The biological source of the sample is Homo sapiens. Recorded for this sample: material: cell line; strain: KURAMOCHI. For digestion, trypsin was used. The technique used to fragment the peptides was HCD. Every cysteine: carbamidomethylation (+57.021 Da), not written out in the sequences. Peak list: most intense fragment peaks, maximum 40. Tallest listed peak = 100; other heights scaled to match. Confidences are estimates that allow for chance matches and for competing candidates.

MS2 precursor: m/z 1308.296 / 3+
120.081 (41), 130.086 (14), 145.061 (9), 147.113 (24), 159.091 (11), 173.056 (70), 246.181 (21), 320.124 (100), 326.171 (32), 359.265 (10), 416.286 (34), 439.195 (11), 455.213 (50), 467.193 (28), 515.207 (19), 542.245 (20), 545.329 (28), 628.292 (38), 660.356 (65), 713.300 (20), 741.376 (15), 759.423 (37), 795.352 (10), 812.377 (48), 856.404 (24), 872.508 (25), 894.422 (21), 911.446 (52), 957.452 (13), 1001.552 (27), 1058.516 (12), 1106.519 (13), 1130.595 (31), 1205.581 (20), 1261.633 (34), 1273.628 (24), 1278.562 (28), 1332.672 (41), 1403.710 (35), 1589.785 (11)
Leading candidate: [Carbamyl]-EFFPLDESGNVVPSDTNILDTWAAMEELVDEGLVK - near certain, 99%
Modifications: carbamylation on the N-terminus | Bond coverage: 19 of 34 | Source protein: Aldo-keto reductase family 1 member B1 (AKR1B1, P15121) | Organism: Homo sapiens | Measured neutral mass: 3921.866 Da | Order taken from the database: P4-V11, P13-T21
Peaks accounted for:
imm F: 120.081
y1-NH3: 130.086
a1: 145.061
y1: 147.113
imm W: 159.091
b1: 173.056
y2: 246.181
b2: 320.124
int PLD: 326.171
y3: 359.265
y4: 416.286
a3: 439.195
int PLDE: 455.213
b3: 467.193
int PSDTN: 515.207
int PLDES: 542.245
y5: 545.329
int PSDTNI: 628.292
y6: 660.356
y7: 759.423
y8: 872.508
y16-H2O(2+): 894.422
y9: 1001.552
y10: 1130.595
y11: 1261.633
y23(2+): 1273.628
b11: 1278.562
y12: 1332.672
y13: 1403.710
y14: 1589.785